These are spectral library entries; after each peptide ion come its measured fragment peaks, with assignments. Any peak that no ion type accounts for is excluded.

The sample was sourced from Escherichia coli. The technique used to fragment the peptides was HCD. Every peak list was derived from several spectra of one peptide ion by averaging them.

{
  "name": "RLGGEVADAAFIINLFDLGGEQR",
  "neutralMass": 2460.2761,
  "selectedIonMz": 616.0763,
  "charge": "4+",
  "masses": [175.121, 244.094, 303.179, 399.711, 435.227, 470.749, 471.243, 489.240, 513.281, 544.279, 546.265, 584.351, 600.826, 612.350, 659.347, 683.387, 770.931, 774.378, 798.414, 869.451, 921.447, 940.490, 1034.531, 1087.558, 1148.574, 1200.646, 1261.657],
  "heights": [18, 21, 22, 13, 15, 14, 9, 23, 43, 16, 100, 9, 10, 41, 60, 14, 10, 62, 57, 25, 41, 46, 13, 39, 21, 16, 13],
  "annotation": ["y1", "int. GGE", "y2", "b8++", "b9++", "b10++", "b10++ isotope", "y4", "b5", "b11++", "y5", "a6", "b12++", "b6", "y6", "b7", "b15++", "y7", "b8", "b9", "y8", "b10", "y9", "b11", "y10", "b12", "y11"]
}
Match confidence: 0.99

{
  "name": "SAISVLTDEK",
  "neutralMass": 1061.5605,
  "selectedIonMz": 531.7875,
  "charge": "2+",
  "masses": [84.045, 84.081, 86.097, 102.055, 129.102, 130.086, 131.082, 147.113, 157.134, 159.076, 159.113, 173.128, 183.113, 185.128, 185.165, 187.108, 187.144, 197.128, 201.123, 213.160, 215.139, 217.082, 258.145, 272.160, 276.155, 312.156, 330.167, 341.182, 391.182, 492.230, 605.314, 704.381, 791.414, 904.500],
  "heights": [6, 5, 100, 5, 19, 11, 31, 19, 6, 23, 5, 8, 5, 3, 9, 10, 3, 3, 14, 4, 6, 4, 13, 6, 15, 4, 4, 6, 11, 19, 21, 11, 27, 4],
  "annotation": ["E-H2O immonium", "K-NH3 immonium", "L/I immonium", "E immonium", "y1-H2O", "y1-NH3", "a2", "y1", "int. AI-CO", "b2", "int. SV-CO", "int. IS-CO", "int. IS-H2O", "int. AI", "int. VL-CO", "int. SV", "int. LT-CO", "int. LT-H2O", "int. IS", "int. VL", "int. LT", "int. TD", "y2-H2O", "b3", "y2", "int. LTD-H2O", "int. LTD", "b4-H2O", "y3", "y4", "y5", "y6", "y7", "y8"]
}
Match confidence: 0.99

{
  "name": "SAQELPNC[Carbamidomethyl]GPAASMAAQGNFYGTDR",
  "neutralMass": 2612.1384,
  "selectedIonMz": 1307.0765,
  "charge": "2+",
  "masses": [273.118, 287.134, 371.194, 372.135, 386.149, 398.162, 416.176, 448.214, 501.263, 511.246, 529.260, 611.280, 758.346, 929.408, 1057.468, 1330.588, 1417.608, 1418.623, 1488.647, 1656.719, 1657.737, 1658.766, 1713.746],
  "heights": [17, 60, 34, 40, 18, 17, 100, 54, 17, 18, 25, 20, 30, 80, 41, 22, 61, 97, 29, 25, 46, 23, 40],
  "annotation": ["y2-NH3", "b3", "int. QEL", "int. PNC[Carbamidomethyl]", "int. C[Carbamidomethyl]GPA", "b4-H2O", "b4", "y4", "a5", "b5-H2O", "b5", "y5", "y6", "y8", "y9", "y12", "y13", "y13 isotope", "y14", "y16", "y16 isotope", "y16 2nd isotope", "y17"]
}
Match confidence: 0.99